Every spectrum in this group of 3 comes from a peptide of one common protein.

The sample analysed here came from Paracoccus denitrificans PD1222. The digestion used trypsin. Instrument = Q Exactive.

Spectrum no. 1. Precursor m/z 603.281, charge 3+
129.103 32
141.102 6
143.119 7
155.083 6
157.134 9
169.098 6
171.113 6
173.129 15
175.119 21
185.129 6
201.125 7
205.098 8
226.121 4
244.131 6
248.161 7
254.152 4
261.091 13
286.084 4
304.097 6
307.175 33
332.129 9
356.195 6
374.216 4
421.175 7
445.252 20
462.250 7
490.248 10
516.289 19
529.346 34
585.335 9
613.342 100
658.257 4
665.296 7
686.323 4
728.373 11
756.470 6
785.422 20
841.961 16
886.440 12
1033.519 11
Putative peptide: GDMEAATVFGTDPAAQAR
Conf.: high, 99%
Fragment assignments: [(141.102, "internal PA-CO"), (169.098, "internal PA"), (173.129, "internal TV-CO"), (175.119, "y1"), (201.125, "internal TV"), (205.098, "internal FG"), (226.121, "internal AAT-H2O"), (244.131, "internal AAT"), (261.091, "internal ME"), (286.084, "b3-H2O"), (304.097, "b3"), (307.175, "y6 2+"), (332.129, "internal MEA"), (374.216, "y3"), (421.175, "internal FGTD"), (445.252, "y4"), (516.289, "y5"), (613.342, "y6"), (658.257, "b7-H2O"), (728.373, "y7"), (886.440, "y9")]

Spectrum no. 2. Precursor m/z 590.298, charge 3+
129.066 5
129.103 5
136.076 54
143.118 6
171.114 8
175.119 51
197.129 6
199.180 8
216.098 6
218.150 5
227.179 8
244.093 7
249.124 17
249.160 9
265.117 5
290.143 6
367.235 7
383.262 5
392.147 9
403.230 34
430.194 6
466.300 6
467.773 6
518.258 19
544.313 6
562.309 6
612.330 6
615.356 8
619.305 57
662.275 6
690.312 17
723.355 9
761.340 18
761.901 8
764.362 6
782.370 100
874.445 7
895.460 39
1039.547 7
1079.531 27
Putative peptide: FEDAGVAAIIYTDIDR
Conf.: high, 99%
Fragment assignments: [(129.066, "internal AG"), (136.076, "imm Y"), (143.118, "internal VA-CO"), (171.114, "internal VA"), (175.119, "y1"), (244.093, "internal DAG"), (249.124, "a2"), (265.117, "internal YT"), (290.143, "y2"), (392.147, "b3"), (403.230, "y3"), (518.258, "y4"), (619.305, "y5"), (690.312, "b7"), (761.340, "b8"), (764.362, "y6-H2O"), (782.370, "y6"), (895.460, "y7")]

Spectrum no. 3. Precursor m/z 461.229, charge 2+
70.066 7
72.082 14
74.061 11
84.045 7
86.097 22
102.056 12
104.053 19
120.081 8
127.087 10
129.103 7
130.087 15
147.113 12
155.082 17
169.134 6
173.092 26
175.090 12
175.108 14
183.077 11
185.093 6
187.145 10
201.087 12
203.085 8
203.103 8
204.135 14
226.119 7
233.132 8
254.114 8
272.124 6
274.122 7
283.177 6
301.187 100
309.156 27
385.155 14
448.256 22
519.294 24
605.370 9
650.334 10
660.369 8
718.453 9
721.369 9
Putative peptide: EAAMAFPGK
Conf.: high, 99%
Fragment assignments: [(70.066, "imm P"), (84.045, "imm E-H2O"), (102.056, "a1"), (104.053, "imm M"), (120.081, "imm F"), (127.087, "internal PG-CO"), (129.103, "y1-H2O"), (130.087, "y1-NH3"), (147.113, "y1"), (155.082, "internal PG"), (173.092, "a2"), (175.090, "internal AM-CO"), (183.077, "b2-H2O"), (201.087, "b2"), (203.085, "internal AM"), (204.135, "y2"), (254.114, "b3-H2O"), (272.124, "b3"), (274.122, "internal AAM"), (283.177, "y3-H2O"), (301.187, "y3"), (385.155, "b4-H2O"), (448.256, "y4"), (519.294, "y5"), (650.334, "y6"), (721.369, "y7")]

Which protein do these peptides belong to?
1-(5-phosphoribosyl)-5-[(5-phosphoribosylamino)methylideneamino] imidazole-4-carboxamide isomerase (hisA, A1B387).

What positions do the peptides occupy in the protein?
GDMEAATVFGTDPAAQAR (20-37), EAAMAFPGK (115-123), FEDAGVAAIIYTDIDR (155-170).

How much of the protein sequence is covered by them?
A total of 43 of 238 residues (18%).